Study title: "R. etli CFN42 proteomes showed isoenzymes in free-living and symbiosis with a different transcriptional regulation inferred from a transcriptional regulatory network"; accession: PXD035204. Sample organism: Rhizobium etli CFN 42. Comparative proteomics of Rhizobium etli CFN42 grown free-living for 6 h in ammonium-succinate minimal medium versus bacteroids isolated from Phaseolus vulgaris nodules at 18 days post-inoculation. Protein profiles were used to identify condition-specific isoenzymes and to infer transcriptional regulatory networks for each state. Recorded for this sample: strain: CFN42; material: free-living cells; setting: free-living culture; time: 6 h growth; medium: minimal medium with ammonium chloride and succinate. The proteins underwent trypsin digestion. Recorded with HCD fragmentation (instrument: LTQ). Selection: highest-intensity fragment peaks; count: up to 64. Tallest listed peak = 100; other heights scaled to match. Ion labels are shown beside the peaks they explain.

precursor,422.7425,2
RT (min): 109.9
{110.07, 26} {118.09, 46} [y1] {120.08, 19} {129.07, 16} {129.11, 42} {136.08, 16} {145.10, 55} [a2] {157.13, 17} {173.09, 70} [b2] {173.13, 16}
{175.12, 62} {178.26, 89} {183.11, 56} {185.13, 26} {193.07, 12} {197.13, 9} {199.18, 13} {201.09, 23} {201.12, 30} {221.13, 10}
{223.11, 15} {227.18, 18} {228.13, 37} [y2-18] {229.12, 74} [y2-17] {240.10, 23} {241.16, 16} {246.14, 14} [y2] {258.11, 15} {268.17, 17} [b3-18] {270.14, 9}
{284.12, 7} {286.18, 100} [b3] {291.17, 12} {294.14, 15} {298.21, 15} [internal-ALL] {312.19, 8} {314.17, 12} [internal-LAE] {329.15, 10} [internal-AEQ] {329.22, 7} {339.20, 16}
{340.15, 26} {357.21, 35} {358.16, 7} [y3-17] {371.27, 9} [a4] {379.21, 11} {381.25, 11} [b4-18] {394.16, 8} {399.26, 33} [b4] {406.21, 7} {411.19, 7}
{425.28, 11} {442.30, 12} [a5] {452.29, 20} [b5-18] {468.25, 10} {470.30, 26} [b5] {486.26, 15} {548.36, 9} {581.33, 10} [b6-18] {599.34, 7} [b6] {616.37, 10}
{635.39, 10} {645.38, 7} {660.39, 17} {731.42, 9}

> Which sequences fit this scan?
  TALLAEQV (almost certain, 99%)

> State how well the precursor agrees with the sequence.
With a calculated m/z of 422.7424, the error comes to +0.3 ppm.

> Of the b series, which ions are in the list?
b2, b3, b4, b5 and b6.

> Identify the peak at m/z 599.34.
The peak at m/z 599.34 is the ion b6, which here means the first 6 residues (TALLAE), charge 1+.